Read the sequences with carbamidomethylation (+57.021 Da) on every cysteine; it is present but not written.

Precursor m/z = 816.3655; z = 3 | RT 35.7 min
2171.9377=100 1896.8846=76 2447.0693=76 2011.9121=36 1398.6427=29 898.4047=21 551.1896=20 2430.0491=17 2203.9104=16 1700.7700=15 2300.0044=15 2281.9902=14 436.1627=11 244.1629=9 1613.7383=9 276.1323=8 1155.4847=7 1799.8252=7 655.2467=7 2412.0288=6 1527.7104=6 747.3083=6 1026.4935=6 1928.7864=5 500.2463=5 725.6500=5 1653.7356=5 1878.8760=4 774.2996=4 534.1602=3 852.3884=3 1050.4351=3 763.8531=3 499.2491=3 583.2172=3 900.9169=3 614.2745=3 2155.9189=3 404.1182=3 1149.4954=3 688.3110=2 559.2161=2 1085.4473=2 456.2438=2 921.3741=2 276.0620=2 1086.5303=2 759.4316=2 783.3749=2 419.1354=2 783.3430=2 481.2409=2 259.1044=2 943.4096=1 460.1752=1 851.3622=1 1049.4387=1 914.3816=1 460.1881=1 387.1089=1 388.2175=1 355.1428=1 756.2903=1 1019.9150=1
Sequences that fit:
1. FQCDPVSSQPGSMKPGQCPDPK | firm
Modifications: only the fixed ones
Formula: C102H159N29O35S3
Precursor error: +1.3 ppm
Matched intensity: 83%
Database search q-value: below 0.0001
Residues the ladder does not order: P10-M13, P15-C18, P19-D20, P21-K22
Explained peaks: 2171.94 y20 | 1896.88 y18 | 2447.07 precursor | 2011.91 y19 | 1398.64 y13 | 898.40 y8 | 551.19 b4 | 2203.91 b20 | 1700.77 y16 | 2300.00 y21 | 2281.99 y21-H2O | 436.16 b3 | 244.16 y2 | 1613.74 y15 | 276.13 b2 | 1799.83 y17 | 655.25 int. PGQCPD | 747.31 b6 | 1026.49 y9 | 1878.88 y18-H2O | 534.16 b4-NH3 | 763.85 y14^2+ | 499.25 int. PVSSQ | 614.27 y11-NH3^2+ | 404.12 int. QCD | 456.24 y4 | 921.37 b8 | 276.06 int. CD | 419.14 b3-NH3 | 783.34 y7-H2O | 259.10 b2-NH3 | 1049.44 b9

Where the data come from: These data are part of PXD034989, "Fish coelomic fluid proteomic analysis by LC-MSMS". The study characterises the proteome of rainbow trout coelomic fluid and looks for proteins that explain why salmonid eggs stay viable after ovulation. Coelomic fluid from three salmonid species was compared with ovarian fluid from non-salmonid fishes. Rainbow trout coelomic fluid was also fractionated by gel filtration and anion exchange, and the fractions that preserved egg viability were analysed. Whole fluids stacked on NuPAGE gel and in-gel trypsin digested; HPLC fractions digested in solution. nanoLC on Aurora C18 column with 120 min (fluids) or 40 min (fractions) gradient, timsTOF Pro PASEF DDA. enzyme=trypsin. The mass spectrometer used for acquisition was timsTOF Pro.